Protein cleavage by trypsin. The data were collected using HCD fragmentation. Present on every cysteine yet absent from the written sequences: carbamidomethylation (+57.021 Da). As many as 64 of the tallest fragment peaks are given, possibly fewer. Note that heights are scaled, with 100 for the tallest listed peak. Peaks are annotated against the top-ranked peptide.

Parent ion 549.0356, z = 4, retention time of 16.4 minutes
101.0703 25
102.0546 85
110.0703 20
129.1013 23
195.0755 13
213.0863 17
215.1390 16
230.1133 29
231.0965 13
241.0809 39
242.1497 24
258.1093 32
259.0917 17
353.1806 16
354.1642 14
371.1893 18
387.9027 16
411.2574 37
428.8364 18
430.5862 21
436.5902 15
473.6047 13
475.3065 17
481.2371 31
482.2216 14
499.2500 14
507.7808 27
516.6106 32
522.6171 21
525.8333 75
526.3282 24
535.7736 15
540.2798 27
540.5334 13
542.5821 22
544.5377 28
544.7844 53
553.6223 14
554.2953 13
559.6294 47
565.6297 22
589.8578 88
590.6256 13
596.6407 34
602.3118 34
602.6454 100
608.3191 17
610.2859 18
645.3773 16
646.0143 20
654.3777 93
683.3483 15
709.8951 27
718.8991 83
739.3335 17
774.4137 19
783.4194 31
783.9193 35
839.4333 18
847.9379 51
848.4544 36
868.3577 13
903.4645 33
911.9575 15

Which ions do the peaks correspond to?
411.26 y7++ | 475.31 y8++ | 525.83 y9++ | 589.86 y10++ | 654.38 y11++ | 436.59 y11+++ | 718.90 y12++ | 783.42 y13++ | 522.62 y13+++ | 847.94 y14++ | 565.63 y14+++ | 911.96 y15++ | 608.32 y15+++ | 646.01 y16+++ | 258.11 b2 | 371.19 b3 | 499.25 b4 | 129.10 y1-H2O | 645.38 y11-H2O++ | 709.90 y12-H2O++ | 774.41 y13-H2O++ | 839.43 y14-NH3++ | 903.46 y15-NH3++ | 241.08 b2-NH3 | 353.18 b3-H2O | 354.16 b3-NH3 | 481.24 b4-H2O | 482.22 b4-NH3 | 610.29 b5-H2O | 739.33 b6-H2O | 868.36 b7-H2O | 101.07 a1 | 230.11 a2 | 544.54 precursor-H2O++++ | 544.78 precursor-NH3++++ | 231.10 internal EE-CO | 242.15 internal LQ | 259.09 internal EE | 102.05 E immonium | 783.92 y13++ iso1

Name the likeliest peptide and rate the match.
1) QELQEEEEQTKPPRRAPK (99%)